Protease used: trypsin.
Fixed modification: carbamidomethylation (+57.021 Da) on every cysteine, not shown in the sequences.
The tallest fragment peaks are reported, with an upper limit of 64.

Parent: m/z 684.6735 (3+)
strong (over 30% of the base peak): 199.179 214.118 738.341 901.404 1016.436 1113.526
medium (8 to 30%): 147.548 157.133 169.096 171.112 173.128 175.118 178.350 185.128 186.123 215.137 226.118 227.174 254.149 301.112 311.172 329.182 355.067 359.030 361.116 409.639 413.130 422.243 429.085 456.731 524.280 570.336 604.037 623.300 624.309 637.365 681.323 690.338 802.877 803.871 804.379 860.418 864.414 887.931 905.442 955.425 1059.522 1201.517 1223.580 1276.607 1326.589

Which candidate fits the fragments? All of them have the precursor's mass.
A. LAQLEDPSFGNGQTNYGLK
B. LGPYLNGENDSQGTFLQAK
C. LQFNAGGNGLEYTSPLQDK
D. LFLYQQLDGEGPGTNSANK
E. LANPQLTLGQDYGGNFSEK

It is E, LANPQLTLGQDYGGNFSEK.

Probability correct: 0.99
Annotation: 624.309 is y5 | 681.323 is y6 | 738.341 is y7 | 901.404 is y8 | 1016.436 is y9 | 1201.517 is y11 | 623.300 is y17+++ | 185.128 is b2 | 524.280 is b5 | 637.365 is b6 | 157.133 is a2 | 301.112 is internal-GQD